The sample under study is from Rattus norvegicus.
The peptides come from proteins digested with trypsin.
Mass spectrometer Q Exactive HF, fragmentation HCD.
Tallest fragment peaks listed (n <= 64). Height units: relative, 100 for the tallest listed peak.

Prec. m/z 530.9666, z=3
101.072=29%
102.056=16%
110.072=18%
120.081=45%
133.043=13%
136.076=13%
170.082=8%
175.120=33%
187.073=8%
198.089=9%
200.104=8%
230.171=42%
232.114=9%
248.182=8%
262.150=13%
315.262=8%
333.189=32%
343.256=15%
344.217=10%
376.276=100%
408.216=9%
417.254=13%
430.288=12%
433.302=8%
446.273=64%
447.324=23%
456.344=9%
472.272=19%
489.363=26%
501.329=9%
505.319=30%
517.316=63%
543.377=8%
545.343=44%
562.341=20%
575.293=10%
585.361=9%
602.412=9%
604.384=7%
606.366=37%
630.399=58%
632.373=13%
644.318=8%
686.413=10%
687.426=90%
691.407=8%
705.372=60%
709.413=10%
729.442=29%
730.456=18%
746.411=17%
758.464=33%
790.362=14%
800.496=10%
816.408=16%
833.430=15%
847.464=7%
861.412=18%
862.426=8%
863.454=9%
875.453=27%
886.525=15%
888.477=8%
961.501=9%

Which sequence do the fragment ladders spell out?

The precursor m/z of 530.9666 at charge 3+ translates to a neutral mass of 1589.878 Da.

y ions: C-terminus first, starting mass water plus a proton (19.018):
y1 175.120: +156.102 = R
y2 262.150: +87.030 = S
y3 333.189: +71.039 = A
y4 446.273: +113.084 = L/I
y5 545.343: +99.070 = V
y6 705.372: +160.029 = C(+57.02)
y7 833.430: +128.058 = Q
y? 961.501: +128.071 = possibly Q, or A + G (order not shown)
Spacing between the final y ion and MH+: 629.38 = a gap that this step does not resolve

The b ions, taken from the N-terminus, build up from a proton (1.007):
b1 343.256: +342.249 = L/I with the terminal +229.16
b2 430.288: +87.032 = S
b3 517.316: +87.028 = S
b4 630.399: +113.083 = L/I
b5 687.426: +57.027 = G
b6 758.464: +71.038 = A
b7 886.525: +128.061 = Q

The matched peptide reads (tmt)-LSSLGAQC(cam)VIASR and has a calculated mass of 1589.876 Da. The steps do not tell L from I, so the letters chosen there are not shown by the ladders.

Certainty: 0.99
Peaks accounted for:
immonium Q	101.072
immonium C(cam)	133.043
y1	175.120
internal AQ	200.104
whole tag	230.171
y2	262.150
a1	315.262
y3	333.189
b1	343.256
y7-H2O++	408.216
b2	430.288
y4	446.273
b3	517.316
y5	545.343
a4	602.412
b4	630.399
b5	687.426
y6	705.372
b6	758.464
y7-NH3	816.408
y7	833.430
b7	886.525
y9	961.501